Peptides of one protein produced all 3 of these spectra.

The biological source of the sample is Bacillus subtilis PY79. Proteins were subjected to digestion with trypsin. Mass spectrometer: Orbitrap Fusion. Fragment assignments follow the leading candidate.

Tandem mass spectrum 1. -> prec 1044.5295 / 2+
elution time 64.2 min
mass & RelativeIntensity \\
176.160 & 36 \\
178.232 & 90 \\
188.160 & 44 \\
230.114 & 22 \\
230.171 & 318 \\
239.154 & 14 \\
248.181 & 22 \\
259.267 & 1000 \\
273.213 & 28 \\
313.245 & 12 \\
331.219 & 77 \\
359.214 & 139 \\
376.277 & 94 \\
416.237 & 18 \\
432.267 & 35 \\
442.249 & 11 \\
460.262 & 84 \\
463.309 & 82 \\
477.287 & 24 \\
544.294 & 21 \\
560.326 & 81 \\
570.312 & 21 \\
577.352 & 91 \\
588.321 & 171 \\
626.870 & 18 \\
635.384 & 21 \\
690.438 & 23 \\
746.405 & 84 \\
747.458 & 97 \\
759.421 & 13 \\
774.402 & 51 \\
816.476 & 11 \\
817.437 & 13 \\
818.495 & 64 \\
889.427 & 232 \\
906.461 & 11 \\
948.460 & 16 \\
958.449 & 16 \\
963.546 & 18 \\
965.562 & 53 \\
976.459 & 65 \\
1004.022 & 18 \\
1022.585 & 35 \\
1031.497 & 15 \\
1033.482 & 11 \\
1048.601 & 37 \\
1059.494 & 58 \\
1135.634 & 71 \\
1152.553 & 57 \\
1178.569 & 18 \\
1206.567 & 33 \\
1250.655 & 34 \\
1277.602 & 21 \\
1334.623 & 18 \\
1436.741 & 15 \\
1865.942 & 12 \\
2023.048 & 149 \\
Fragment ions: 376.277 = y1, 463.309 = y2, 577.352 = y3, 690.438 = y4, 747.458 = y5, 818.495 = y6, 965.562 = y7, 359.214 = b1, 460.262 = b2, 588.321 = b3, 774.402 = b4, 889.427 = b5, 976.459 = b6, 1048.601 = y8-CH4SO, 1135.634 = y9-CH4SO, 1250.655 = y10-CH4SO, 1436.741 = y11-CH4SO, 442.249 = b2-H2O, 570.312 = b3-H2O, 958.449 = b6-H2O, 1059.494 = b7-CH4SO, 1206.567 = b8-CH4SO, 1277.602 = b9-CH4SO, 1334.623 = b10-CH4SO, 331.219 = a1, 432.267 = a2, 560.326 = a3, 746.405 = a4, 948.460 = a6, 230.171 = cleaved tag
Sequences that fit:
  (tmt)-ETQWDSM(ox)FAGLNSK(tmt) (99%)

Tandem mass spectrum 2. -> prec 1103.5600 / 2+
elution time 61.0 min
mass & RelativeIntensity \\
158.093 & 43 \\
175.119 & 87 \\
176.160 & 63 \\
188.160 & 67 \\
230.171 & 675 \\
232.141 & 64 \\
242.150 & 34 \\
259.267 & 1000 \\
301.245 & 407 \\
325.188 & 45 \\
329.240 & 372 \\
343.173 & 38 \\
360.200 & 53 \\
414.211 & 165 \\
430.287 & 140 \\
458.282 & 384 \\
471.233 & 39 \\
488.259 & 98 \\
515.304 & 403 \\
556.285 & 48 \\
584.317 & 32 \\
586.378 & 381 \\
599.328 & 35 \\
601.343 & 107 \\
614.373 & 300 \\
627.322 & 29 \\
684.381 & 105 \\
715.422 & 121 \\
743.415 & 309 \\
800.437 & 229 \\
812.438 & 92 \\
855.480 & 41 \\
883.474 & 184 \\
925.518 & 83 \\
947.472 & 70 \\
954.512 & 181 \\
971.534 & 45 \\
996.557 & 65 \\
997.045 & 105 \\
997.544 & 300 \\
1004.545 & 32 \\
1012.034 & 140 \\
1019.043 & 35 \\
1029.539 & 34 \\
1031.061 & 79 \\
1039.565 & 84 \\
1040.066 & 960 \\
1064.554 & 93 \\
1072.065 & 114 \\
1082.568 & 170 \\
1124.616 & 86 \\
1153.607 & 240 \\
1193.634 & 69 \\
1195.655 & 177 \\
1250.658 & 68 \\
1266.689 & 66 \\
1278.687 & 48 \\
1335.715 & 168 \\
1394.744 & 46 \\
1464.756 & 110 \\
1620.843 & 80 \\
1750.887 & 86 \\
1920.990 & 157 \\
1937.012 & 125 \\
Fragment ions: 175.119 = y1, 232.141 = y2, 360.200 = y3, 488.259 = y4, 601.343 = y5, 329.240 = b1, 458.282 = b2, 515.304 = b3, 614.373 = b4, 743.415 = b5, 800.437 = b6, 947.472 = b7, 158.093 = y1-NH3, 343.173 = y3-NH3, 471.233 = y4-NH3, 584.317 = y5-NH3, 684.381 = y6-CH4SO, 812.438 = y7-CH4SO, 925.518 = y8-CH4SO, 996.557 = y9-CH4SO, 1124.616 = y10-CH4SO, 1195.655 = y11-CH4SO, 883.474 = b7-CH4SO, 954.512 = b8-CH4SO, 1082.568 = b9-CH4SO, 1153.607 = b10-CH4SO, 1266.689 = b11-CH4SO, 1394.744 = b12-CH4SO, 301.245 = a1, 430.287 = a2, 586.378 = a4, 715.422 = a5, 230.171 = cleaved tag
Sequences that fit:
  (tmt)-VEGVEGM(ox)AQALQM(ox)IQQGR (99%)

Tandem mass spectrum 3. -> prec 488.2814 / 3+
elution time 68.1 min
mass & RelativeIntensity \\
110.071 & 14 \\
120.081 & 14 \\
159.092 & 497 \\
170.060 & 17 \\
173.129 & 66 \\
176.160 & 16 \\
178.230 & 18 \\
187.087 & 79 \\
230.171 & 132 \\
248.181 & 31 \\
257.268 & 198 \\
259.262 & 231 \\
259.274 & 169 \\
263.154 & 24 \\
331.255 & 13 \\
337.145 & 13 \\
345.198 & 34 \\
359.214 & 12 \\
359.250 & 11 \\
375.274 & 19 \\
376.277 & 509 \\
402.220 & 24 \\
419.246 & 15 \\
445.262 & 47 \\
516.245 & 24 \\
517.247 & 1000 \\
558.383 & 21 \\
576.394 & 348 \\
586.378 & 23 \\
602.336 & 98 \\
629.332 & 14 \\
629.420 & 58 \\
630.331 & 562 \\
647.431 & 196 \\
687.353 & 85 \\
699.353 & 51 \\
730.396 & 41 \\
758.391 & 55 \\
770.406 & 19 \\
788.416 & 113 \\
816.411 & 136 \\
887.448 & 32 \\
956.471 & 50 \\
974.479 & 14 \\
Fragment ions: 376.277 = y1, 576.394 = y3, 647.431 = y4, 345.198 = b1, 402.220 = b2, 517.247 = b3, 630.331 = b4, 816.411 = b5, 887.448 = b6, 974.479 = b7, 359.250 = y1-NH3, 558.383 = y3-H2O, 629.420 = y4-H2O, 956.471 = b7-H2O, 602.336 = a4, 788.416 = a5, 159.092 = imm. W, 230.171 = cleaved tag
Sequences that fit:
  (tmt)-DGDLWASIK(tmt) (99%)

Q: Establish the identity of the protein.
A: L-cystine-binding protein TcyA (tcyA, P42199).

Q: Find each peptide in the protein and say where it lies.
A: DGDLWASIK (34-42), ETQWDSMFAGLNSK (91-104), VEGVEGMAQALQMIQQGR (174-191).

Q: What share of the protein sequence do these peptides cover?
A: 41/268 residues (15%).